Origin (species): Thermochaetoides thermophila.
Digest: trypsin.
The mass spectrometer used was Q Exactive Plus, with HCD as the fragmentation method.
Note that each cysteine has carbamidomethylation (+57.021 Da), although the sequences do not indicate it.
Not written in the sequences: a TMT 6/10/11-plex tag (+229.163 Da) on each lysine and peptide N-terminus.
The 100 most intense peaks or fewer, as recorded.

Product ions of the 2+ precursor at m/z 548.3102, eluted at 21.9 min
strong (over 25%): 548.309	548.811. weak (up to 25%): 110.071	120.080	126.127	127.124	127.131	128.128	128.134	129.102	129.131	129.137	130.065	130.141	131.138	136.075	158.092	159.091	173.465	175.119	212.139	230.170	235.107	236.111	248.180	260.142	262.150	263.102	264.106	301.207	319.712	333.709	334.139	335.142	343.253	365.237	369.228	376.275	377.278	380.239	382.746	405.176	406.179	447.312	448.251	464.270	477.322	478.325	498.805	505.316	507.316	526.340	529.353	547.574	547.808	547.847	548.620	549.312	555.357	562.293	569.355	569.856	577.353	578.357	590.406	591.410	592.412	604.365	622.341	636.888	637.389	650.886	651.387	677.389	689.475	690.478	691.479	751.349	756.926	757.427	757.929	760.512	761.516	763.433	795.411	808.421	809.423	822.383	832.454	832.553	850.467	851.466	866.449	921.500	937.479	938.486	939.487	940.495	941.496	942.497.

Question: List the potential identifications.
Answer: AYIWSAR [high, 99%]

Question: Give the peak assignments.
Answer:
  126.127 reporter
  127.124 reporter
  127.131 reporter
  128.128 reporter
  128.134 reporter
  129.131 reporter
  129.137 reporter
  130.141 reporter
  131.138 reporter
  136.075 Y immonium
  158.092 y1-NH3
  159.091 W immonium
  175.119 y1
  230.170 whole tag
  301.207 b1
  464.270 b2
  548.309 parent(2+)
  548.811 parent(2+)+i
  549.312 parent(2+)+2i
  577.353 b3
  578.357 b3+i
  763.433 b4
  795.411 y6
  832.454 b5-H2O
  850.467 b5
  851.466 b5+i
  921.500 b6

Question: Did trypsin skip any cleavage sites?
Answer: Missed cleavages: none.

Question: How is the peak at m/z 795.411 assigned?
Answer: You are looking at y6 at m/z 795.411, which corresponds to the last 6 residues (YIWSAR), charge 1+.

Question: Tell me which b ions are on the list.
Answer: b1, b2, b3, b4, b5 and b6.